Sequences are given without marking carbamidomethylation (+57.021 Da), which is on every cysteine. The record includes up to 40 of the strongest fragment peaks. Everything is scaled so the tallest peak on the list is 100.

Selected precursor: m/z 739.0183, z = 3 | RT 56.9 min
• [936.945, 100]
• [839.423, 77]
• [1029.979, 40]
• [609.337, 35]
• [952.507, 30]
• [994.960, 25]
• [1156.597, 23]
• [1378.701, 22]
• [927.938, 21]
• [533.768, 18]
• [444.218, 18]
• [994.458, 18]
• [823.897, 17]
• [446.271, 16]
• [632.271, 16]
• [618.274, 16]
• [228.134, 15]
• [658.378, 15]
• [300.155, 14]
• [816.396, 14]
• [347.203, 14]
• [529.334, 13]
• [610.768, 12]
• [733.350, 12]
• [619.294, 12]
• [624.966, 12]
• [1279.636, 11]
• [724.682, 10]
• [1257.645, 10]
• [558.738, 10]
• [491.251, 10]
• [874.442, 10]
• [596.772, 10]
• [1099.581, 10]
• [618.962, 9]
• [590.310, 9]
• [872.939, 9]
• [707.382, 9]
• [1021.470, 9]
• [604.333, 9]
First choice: [Carbamyl]-IADPEHDHTGFLTEYVATR (prob. 0.99)
Modifications: carbamylation on the N-terminus | Calculated monoisotopic mass: 2214.0342 Da | Error: -0.5 ppm | Cleavages seen: 12 of 18 | Protein's organism: Homo sapiens
Assigned peaks: 228.13 -> b2 | 347.20 -> y3 | 446.27 -> y4 | 491.25 -> int. FLTE | 558.74 -> b10++ | 609.34 -> y5 | 624.97 -> y16+++ | 632.27 -> b11++ | 823.90 -> y14++ | 839.42 -> y7 | 927.94 -> y16-H2O++ | 936.95 -> y16++ | 952.51 -> y8 | 994.46 -> y17++ | 994.96 -> y17++ isotope | 1021.47 -> y18-NH3++ | 1029.98 -> y18++ | 1099.58 -> y9 | 1156.60 -> y10 | 1257.65 -> y11

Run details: The sample is from Homo sapiens. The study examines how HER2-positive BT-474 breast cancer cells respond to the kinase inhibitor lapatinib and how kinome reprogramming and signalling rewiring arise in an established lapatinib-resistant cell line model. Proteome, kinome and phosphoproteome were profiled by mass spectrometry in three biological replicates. Recorded for this sample: strain: BT-474; material: cultured breast cancer cells; extract: full proteome, hydrophilic strong anion exchange fractionation; fraction: 23. Digestion: trypsin. Peptides were fragmented with HCD.